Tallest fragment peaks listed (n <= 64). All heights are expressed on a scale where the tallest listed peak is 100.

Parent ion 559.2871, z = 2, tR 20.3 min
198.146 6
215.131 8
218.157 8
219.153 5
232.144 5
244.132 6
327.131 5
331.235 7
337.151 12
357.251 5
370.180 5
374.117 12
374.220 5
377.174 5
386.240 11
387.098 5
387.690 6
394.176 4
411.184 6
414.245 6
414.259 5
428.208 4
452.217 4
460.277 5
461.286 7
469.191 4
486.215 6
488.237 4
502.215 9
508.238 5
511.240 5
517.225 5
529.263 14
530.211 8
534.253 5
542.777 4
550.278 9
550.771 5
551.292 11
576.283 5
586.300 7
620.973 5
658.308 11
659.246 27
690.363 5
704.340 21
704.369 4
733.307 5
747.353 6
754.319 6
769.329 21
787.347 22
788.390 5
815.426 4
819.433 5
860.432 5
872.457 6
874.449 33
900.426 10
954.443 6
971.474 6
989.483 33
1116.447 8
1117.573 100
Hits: no peptide assigned

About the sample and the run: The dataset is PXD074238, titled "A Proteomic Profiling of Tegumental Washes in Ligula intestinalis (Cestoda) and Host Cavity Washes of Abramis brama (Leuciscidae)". Washes in PBS with protease inhibitors; SDS lysis, TCEP reduction, chloroacetamide alkylation, S-Trap trypsin digestion; nano-LC on Aurora C18 column, 70-min gradient; timsTOF Pro positive-mode DDA-PASEF. Sample details: extract: PBS wash with protease inhibitors. The enzyme used for digestion was trypsin. Instrument used: timsTOF Pro.